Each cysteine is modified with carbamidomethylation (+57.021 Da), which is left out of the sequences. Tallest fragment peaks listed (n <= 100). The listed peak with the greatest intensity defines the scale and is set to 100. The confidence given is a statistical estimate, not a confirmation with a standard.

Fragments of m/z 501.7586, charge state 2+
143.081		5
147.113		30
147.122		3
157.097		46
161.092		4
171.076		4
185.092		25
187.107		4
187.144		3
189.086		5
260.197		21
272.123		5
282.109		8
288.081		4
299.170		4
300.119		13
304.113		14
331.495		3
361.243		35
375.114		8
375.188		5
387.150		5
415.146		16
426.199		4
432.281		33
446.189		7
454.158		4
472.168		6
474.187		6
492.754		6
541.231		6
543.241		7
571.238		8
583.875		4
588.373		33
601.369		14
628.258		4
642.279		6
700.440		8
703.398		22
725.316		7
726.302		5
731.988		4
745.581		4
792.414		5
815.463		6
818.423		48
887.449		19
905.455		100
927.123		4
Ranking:
1. PSDDGVATLK [high]
Calculated monoisotopic mass: 1001.5029 Da
Error: -0.3 ppm
Explained intensity: 79%
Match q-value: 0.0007
Protein match: Chalcone isomerase domain-containing protein (Bd1761, Q6MM80)
Residues: 217-226
Measured neutral mass: 1001.503 Da
Residues the ladder does not order: none
Identified fragments: 905.455 -> y9, 818.423 -> y8, 157.097 -> a2, 361.243 -> y3, 588.373 -> y6, 432.281 -> y4, 147.113 -> y1, 185.092 -> b2, 703.398 -> y7, 260.197 -> y2, 887.449 -> y9-H2O, 415.146 -> b4, 300.119 -> b3, 571.238 -> b6, 375.114 -> SDDG internal, 282.109 -> b3-H2O, 543.241 -> a6, 725.316 -> b8-H2O, 492.754 -> parent-H2O²⁺, 472.168 -> b5, 642.279 -> b7, 387.150 -> a4, 272.123 -> a3, 288.081 -> DDG internal, 454.158 -> b5-H2O

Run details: The sample: organism: Bdellovibrio bacteriovorus; material: cells; extract: whole cell extract; method: Q Exactive, HCD, 120 min gradient. The proteins underwent trypsin digestion. The data were collected using HCD fragmentation.